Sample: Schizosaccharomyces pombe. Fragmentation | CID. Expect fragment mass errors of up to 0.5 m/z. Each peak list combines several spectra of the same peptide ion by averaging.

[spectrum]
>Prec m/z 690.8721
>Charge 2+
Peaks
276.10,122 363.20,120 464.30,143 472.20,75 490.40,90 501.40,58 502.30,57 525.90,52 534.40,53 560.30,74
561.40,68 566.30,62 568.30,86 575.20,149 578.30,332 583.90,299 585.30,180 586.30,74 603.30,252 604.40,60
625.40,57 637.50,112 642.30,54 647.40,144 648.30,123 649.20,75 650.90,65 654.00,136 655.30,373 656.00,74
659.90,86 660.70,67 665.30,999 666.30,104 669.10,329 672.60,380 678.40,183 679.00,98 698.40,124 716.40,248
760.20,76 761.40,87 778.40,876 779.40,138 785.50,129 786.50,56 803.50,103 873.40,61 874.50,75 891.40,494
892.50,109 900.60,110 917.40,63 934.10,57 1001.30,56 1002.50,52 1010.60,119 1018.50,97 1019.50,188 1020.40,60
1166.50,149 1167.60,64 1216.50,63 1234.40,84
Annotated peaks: y6 665.30; y7 778.40; y8 891.40; y5 578.30; y10(2+) 583.90; b5 603.30; b6 716.40; y9 1019.50; b5-18 585.30; y10 1166.50; y4 464.30; y7 iso1 779.40; b7-18 785.50; b6-18 698.40; y2 276.10; y3 363.20; y8 iso1 892.50; y6 iso1 666.30; b7 803.50; b9 1018.50; y7-17 761.40; b4-18 472.20; y8-17 874.50; y5-18 560.30; y10 iso1 1167.60; b8 917.40; b11-18 1216.50; y8-18 873.40; b5 iso1 604.40; y9 iso1 1020.40
Suggested sequence: LTFQLLSNTSEK, probability 99%
PTMs: none
Formula: C61H101N15O21
Calculated mass: 1379.7296 Da
Bond coverage: 9 of 11
Protein match: Putative aminopeptidase C13A11.05 (SPAC13A11.05, Q09735)
Residues: 163-174
Protein's organism: Schizosaccharomyces pombe